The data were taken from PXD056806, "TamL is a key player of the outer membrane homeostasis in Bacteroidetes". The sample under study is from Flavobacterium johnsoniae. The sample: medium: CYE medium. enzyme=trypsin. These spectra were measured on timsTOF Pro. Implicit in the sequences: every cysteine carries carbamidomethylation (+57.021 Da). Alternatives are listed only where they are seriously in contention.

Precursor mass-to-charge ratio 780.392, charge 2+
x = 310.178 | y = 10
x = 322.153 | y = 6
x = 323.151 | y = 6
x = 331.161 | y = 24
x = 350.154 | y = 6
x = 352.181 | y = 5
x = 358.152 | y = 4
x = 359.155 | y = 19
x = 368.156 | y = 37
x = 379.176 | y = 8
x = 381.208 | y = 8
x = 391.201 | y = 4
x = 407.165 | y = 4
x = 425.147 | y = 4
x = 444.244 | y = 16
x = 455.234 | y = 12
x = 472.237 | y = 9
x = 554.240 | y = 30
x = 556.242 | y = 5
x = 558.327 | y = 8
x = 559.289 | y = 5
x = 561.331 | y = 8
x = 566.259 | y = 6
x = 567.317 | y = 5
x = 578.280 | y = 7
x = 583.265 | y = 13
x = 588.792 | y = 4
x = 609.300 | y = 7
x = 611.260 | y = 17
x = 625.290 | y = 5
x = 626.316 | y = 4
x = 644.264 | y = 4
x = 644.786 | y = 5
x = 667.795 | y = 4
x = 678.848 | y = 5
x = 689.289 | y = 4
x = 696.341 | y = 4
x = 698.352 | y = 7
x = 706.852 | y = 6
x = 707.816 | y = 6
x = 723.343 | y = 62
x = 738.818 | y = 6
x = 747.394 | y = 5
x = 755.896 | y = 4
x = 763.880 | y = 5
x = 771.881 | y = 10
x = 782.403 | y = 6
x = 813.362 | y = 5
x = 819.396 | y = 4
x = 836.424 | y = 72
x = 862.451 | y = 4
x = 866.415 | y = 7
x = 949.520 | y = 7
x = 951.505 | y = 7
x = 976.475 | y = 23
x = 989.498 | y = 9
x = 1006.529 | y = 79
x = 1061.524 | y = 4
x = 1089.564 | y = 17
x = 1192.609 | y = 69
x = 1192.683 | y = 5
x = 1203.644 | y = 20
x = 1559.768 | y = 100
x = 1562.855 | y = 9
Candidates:
1. FGYWGILNNNAYK - 0.90
Modified residues: none
Calculated monoisotopic mass: 1558.7569 Da
Explained intensity: 61%
Bond coverage: 9 of 12
Protein: Porin (SAMN05444388_101124, A0A1M5FVJ1)
Position in protein: 292-304
Species: Flavobacterium johnsoniae
Order not shown by the fragments: G2-Y3, Y12-K13
Annotation:
- 1559.768: precursor
- 1006.529: y9
- 836.424: y7
- 1192.609: y10
- 723.343: y6
- 368.156: b3
- 554.240: b4
- 611.260: b5
- 583.265: a5
- 771.881: precursor-NH3 2+
- 310.178: y2
- 989.498: y9-NH3
- 381.208: y3
- 609.300: y5
- 706.852: y12 2+
- 350.154: b3-H2O
- 819.396: y7-NH3